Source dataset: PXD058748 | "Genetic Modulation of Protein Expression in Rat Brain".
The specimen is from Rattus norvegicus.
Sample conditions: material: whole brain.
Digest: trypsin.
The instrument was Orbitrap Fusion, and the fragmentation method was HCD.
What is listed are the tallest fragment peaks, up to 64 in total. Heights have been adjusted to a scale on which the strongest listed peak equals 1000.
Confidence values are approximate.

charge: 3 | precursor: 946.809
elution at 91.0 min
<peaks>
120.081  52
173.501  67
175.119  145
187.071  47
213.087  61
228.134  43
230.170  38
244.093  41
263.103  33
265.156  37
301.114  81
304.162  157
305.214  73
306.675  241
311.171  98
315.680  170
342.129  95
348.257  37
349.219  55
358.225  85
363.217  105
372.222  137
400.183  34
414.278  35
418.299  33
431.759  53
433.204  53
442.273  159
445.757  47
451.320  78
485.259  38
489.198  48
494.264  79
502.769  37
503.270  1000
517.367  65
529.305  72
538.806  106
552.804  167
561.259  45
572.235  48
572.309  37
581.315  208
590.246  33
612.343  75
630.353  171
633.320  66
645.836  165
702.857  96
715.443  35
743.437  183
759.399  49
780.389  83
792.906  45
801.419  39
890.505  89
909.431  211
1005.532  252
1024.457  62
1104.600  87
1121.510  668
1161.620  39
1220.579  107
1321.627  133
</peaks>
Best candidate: [TMTpro]-HSTIFDVGENLTVPDEFTVEER
How sure: confident, 99%
Mods: a TMTpro tag on the N-terminus | Theoretical neutral mass: 2837.4044 Da | Observed mass: 2837.405 Da
Peak annotations: Imm-F (120.081); y1 (175.119); internal GE (187.071); internal PD (213.087); internal NL (228.134); internal EN (244.093); internal FD (263.103); b2++ (265.156); internal GEN (301.114); y2 (304.162); cleaved tag (305.214); b3-H2O++ (306.675); b3++ (315.680); internal PDE (342.129); b4-H2O++ (363.217); b4++ (372.222); internal VGEN (400.183); a1 (414.278); y3 (433.204); b1 (442.273); b5++ (445.757); internal PDEF (489.198); b6-H2O++ (494.264); b6++ (503.270); b2 (529.305); b7++ (552.804); y9++ (561.259); b8-H2O++ (572.309); b8++ (581.315); internal PDEFT (590.246); b3-H2O (612.343); b3 (630.353); y5 (633.320); b9++ (645.836); b10++ (702.857); a4 (715.443); b4 (743.437); b11++ (759.399); y6 (780.389); b5 (890.505); y7 (909.431); b6 (1005.532); y8 (1024.457); b7 (1104.600); y9 (1121.510); b8 (1161.620); y10 (1220.579); y11 (1321.627)